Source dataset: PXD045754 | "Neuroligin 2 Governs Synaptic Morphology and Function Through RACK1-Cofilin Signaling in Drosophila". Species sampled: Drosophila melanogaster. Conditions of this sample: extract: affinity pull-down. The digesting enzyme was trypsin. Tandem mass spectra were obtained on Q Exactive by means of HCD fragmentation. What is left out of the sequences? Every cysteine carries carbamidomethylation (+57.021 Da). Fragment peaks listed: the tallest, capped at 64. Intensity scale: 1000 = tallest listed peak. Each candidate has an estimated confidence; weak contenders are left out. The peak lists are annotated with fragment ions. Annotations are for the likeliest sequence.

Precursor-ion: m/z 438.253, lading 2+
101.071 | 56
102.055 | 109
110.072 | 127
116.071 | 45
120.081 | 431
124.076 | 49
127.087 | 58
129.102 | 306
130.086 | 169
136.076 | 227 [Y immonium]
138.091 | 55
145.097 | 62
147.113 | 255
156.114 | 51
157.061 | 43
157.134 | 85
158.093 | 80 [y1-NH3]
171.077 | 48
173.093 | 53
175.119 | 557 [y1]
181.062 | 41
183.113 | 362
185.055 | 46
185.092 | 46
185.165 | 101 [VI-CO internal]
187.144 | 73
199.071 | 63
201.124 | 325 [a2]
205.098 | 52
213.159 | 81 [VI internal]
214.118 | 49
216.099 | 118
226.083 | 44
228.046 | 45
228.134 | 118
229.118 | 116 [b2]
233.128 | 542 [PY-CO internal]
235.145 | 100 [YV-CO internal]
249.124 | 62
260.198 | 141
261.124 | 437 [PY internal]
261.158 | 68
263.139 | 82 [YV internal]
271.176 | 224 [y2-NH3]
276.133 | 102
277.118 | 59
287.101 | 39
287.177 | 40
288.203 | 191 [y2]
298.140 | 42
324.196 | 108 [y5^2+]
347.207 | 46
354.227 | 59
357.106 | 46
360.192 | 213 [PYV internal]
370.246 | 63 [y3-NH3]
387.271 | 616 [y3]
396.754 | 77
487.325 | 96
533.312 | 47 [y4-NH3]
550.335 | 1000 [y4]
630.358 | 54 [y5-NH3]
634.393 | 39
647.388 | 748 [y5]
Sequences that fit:
* LDPYVIR - near certain, 98%
Share of listed intensity explained: 60%
Bond coverage: 5 of 6
From protein: Dynein heavy chain, cytoplasmic (Dhc64C, P37276)
Location: 823-829
Taxon: Drosophila melanogaster
Residues whose order the peaks leave open: L1-D2